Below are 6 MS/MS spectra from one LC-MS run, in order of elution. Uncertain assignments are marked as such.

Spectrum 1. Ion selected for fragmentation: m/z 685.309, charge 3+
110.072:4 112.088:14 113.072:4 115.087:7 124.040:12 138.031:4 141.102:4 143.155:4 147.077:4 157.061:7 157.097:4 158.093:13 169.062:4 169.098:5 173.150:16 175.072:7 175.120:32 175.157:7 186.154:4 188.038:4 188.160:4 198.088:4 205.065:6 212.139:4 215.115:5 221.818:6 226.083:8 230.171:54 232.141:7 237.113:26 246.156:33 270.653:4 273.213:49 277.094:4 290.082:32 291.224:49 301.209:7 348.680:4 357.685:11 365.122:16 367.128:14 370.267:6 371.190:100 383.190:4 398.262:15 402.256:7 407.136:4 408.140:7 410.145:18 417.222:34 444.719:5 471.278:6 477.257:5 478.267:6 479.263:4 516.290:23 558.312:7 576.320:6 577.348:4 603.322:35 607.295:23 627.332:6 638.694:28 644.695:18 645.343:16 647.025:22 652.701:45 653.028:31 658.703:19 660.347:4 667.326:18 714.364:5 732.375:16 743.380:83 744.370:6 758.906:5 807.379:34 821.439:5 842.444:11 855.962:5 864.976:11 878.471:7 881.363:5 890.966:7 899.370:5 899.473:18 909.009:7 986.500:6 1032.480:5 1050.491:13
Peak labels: 175.120: y1; 232.141: y2; 417.222: y4; 516.290: y5; 603.322: y6; 807.379: y8; 301.209: b1; 402.256: b2; 576.320: b4; 158.093: y1-NH3; 215.115: y2-NH3; 743.380: y8-CH4SO; 842.444: y9-CH4SO; 444.719: y9-H2O(2+); 899.473: y10-CH4SO; 986.500: y11-CH4SO; 471.278: b3-H2O; 558.312: b4-H2O; 645.343: b5-H3PO4; 732.375: b6-H3PO4; 899.370: b7-H2O; 273.213: a1; 112.088: imm. R-NH3; 230.171: tag ion
Peptide call: (+229.16)-ATSSS(+79.97)SSSSGVGM(+15.99)SVGQGR (0.50); (+229.16)-ATSSSS(+79.97)SSSGVGM(+15.99)SVGQGR (0.15); (+229.16)-ATSSSSS(+79.97)SSGVGM(+15.99)SVGQGR (0.10); (+229.16)-ATSSSSSSS(+79.97)GVGM(+15.99)SVGQGR (0.10); anything else (0.15)
Too few site-determining ions to place the modification firmly.
Species: Mus musculus

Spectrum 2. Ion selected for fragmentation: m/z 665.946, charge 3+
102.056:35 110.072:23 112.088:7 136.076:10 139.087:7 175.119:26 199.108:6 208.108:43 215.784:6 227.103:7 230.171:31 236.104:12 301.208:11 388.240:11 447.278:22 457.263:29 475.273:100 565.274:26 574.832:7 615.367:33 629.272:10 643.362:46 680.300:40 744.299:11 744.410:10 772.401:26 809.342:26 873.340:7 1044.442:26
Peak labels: 175.119: y1; 629.272: y5; 744.299: y6; 873.340: y7; 301.208: b1; 388.240: b2; 475.273: b3; 643.362: b5; 772.401: b6; 565.274: y5-CH4SO; 680.300: y6-CH4SO; 809.342: y7-CH4SO; 457.263: b3-H2O; 447.278: a3; 615.367: a5; 744.410: a6; 199.108: int PE-CO; 227.103: int PE; 102.056: imm. E; 112.088: imm. R-NH3; 136.076: imm. Y; 230.171: tag ion
Peptide call: (+229.16)-ASSPAESS(+79.97)PEDSGYM(+15.99)R (0.70); (+229.16)-ASSPAES(+79.97)SPEDSGYM(+15.99)R (0.25)
Too few site-determining ions to place the modification firmly.
Species: Mus musculus

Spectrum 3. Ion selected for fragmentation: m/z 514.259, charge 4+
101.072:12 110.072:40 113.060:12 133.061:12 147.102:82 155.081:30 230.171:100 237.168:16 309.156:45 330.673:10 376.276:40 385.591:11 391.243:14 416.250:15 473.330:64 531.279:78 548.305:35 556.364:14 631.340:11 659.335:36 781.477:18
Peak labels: 376.276: y1; 473.330: y2; 237.168: y2(2+); 416.250: b1; 531.279: b2; 659.335: b3; 556.364: y3-H3PO4; 781.477: y6-H3PO4; 391.243: y6-H3PO4(2+); 631.340: a3; 155.081: int PG; 101.072: imm. Q; 230.171: tag ion
Peptide call: (+229.16)-WDQTADQTPGAT(+79.97)PK(+229.16) (0.99)
Formula: C81[13C]8H139N20[15N]2O31P; Monoisotopic mass: 2052.9923 Da; Bond coverage: 5 of 13; Species: Mus musculus

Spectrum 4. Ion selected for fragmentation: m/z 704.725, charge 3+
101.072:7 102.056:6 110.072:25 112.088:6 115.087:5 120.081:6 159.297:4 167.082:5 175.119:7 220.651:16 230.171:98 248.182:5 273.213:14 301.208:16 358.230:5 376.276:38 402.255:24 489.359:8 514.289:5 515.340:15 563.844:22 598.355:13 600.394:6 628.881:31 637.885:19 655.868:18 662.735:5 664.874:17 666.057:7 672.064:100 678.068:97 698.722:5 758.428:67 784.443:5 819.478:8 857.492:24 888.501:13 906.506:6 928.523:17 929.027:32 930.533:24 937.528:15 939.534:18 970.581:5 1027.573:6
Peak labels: 376.276: y1; 489.359: y2; 819.478: y5; 301.208: b1; 402.255: b2; 515.340: b3; 758.428: b5; 857.492: b6; 970.581: b7; 563.844: b8(2+); 600.394: y3-NH3; 888.501: y6-H3PO4; 628.881: y9-H3PO4(2+); 598.355: b9-H3PO4(2+); 655.868: b10-H3PO4(2+); 273.213: a1; 672.064: p-H3PO4(3+); 698.722: p-H2O(3+); 101.072: imm. Q; 112.088: imm. R-NH3; 230.171: tag ion
Peptide call: (+229.16)-ATIQDVLRS(+79.97)DSQLK(+229.16) (0.95); (+229.16)-ATIQDVLRSDS(+79.97)QLK(+229.16) (0.05)
Too few site-determining ions to place the modification firmly.
Formula: C82[13C]8H157N22[15N]2O31P; Monoisotopic mass: 2111.1393 Da; Bond coverage: 10 of 13; Species: Mus musculus

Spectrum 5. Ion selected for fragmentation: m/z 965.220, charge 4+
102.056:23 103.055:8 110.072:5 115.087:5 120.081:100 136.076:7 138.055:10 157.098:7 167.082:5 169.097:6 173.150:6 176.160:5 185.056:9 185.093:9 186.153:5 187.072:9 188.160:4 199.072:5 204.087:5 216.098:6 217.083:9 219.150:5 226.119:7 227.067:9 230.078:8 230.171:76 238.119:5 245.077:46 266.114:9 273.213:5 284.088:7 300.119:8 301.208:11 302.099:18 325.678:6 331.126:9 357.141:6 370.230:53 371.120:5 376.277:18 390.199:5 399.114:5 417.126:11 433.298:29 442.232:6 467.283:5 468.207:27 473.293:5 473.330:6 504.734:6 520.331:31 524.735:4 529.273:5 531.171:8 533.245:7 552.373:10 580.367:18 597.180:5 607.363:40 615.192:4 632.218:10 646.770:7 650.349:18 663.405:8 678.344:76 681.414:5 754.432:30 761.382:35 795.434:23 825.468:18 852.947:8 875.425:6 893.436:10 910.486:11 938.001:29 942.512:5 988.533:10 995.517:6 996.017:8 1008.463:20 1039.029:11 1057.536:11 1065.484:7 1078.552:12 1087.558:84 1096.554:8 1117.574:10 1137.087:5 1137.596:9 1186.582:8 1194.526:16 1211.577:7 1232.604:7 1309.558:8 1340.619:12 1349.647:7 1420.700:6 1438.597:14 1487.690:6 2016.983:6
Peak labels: 376.277: y1; 433.298: y2; 520.331: y3; 607.363: y4; 754.432: y5; 825.468: y6; 988.533: y7; 1117.574: y8; 1232.604: y9; 795.434: y10(2+); 852.947: y11(2+); 938.001: y13(2+); 995.517: y14(2+); 1039.029: y15(2+); 1087.558: y16(2+); 1137.087: y17(2+); 301.208: b1; 468.207: b2; 678.344: b4; 893.436: b6; 1008.463: b7; 1065.484: b8; 1194.526: b9; 1309.558: b10; 1438.597: b11; 1078.552: y16-H2O(2+); 370.230: b2-H3PO4; 467.283: b3-H3PO4; 580.367: b4-H3PO4; 681.414: b5-H3PO4; 761.382: b5-H2O; 875.425: b6-H2O; 910.486: b7-H3PO4; 1096.554: b9-H3PO4; 1211.577: b10-H3PO4; 1340.619: b11-H3PO4; 1487.690: b12-H3PO4; 273.213: a1; 650.349: a4; 157.098: int PS-CO; 167.082: int PS-H2O; 185.093: int PS; 187.072: int GE; 216.098: int TN; 217.083: int ED-CO; 227.067: int ED-H2O; 230.078: int ND; 245.077: int ED; 284.088: int DGE-H2O; 300.119: int PSD; 302.099: int DGE; 331.126: int TND; 357.141: int PSDG; 417.126: int DGED; 473.293: int DK(+229.16); 102.056: imm. E; 120.081: imm. F; 136.076: imm. Y; 230.171: tag ion; 996.017: y14(2+) iso1; 1137.596: y17(2+) iso1
Peptide call: (+229.16)-AS(+79.97)PITNDGEDEFVPSDGLDK(+229.16)DEYAFSSGK(+229.16) (0.99)
Formula: C157[13C]12H257N35[15N]3O62P; Monoisotopic mass: 3856.8177 Da; Bond coverage: 25 of 28; Species: Mus musculus

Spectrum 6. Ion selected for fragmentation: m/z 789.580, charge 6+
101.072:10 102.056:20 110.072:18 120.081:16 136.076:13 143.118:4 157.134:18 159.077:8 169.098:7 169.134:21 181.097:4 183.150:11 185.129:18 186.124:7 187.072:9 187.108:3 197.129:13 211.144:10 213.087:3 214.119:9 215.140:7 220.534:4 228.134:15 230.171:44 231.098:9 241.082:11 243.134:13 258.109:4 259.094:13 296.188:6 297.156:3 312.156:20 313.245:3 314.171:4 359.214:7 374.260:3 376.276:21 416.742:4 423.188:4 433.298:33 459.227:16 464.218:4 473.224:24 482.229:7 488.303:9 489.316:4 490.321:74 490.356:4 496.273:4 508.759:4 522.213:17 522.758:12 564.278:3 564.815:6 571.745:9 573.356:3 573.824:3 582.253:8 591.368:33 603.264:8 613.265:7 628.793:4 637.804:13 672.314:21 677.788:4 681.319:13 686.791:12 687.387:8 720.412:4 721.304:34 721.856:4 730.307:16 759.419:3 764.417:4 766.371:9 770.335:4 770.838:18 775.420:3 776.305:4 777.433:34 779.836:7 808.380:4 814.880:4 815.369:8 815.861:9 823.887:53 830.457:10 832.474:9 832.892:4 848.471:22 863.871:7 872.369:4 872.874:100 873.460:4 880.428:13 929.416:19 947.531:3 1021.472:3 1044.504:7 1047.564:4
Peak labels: 376.276: y1; 433.298: y2; 490.321: y3; 591.368: y4; 296.188: y4(2+); 720.412: y5; 777.433: y6; 848.471: y7; 947.531: y8; 359.214: b1; 496.273: b2; 522.213: b6(2+); 571.745: b7(2+); 686.791: b9(2+); 730.307: b10(2+); 779.836: b11(2+); 815.369: b12(2+); 872.874: b13(2+); 582.253: b13(3+); 929.416: b14(2+); 1021.472: b16(2+); 681.319: b16(3+); 573.356: y4-H2O; 759.419: y6-H2O; 830.457: y7-H2O; 808.380: b5-H3PO4; 473.224: b6-H3PO4(2+); 1044.504: b7-H3PO4; 522.758: b7-H3PO4(2+); 613.265: b8-H2O(2+); 637.804: b9-H3PO4(2+); 677.788: b9-H2O(2+); 721.304: b10-H2O(2+); 770.838: b11-H2O(2+); 766.371: b12-H3PO4(2+); 823.887: b13-H3PO4(2+); 863.871: b13-H2O(2+); 880.428: b14-H3PO4(2+); 157.134: int LA-CO; 159.077: int TG; 169.098: int SV-H2O; 169.134: int PV-CO; 185.129: int LA; 186.124: int NV-CO; 187.072: int AD; 187.108: int SV; 197.129: int PV; 213.087: int TE-H2O; 214.119: int NV; 215.140: int LE-CO; 228.134: int LN; 231.098: int TE; 241.082: int EE-H2O; 243.134: int LE; 258.109: int AGE; 259.094: int EE; 312.156: int PVD; 314.171: int ALE; 764.417: int DYK(+229.16)Q; 832.474: int PVDYK(+229.16); 101.072: imm. Q; 102.056: imm. E; 110.072: imm. H; 136.076: imm. Y; 230.171: tag ion
Peptide call: (+229.16)-EHS(+79.97)NEHVTESVADLLALEEPVDYK(+229.16)QSVLNVAGETGGK(+229.16) (0.99)
Formula: C194[13C]12H331N49[15N]3O72P; Monoisotopic mass: 4731.3889 Da; Bond coverage: 19 of 36; Species: Mus musculus

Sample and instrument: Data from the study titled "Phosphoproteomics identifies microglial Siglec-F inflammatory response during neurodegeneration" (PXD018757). In terms of species, the sample is from Mus musculus. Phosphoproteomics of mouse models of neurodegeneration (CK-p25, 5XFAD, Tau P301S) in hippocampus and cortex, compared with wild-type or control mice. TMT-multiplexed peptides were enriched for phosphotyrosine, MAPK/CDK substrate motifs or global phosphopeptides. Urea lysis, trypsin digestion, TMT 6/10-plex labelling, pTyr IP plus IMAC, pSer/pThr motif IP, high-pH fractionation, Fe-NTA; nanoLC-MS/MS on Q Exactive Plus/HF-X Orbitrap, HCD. Recorded for this sample: method: TMT labelled, phosphopeptide enrichment, LC-MS/MS. Enzymatic digestion was performed using trypsin. The data were collected using HCD fragmentation.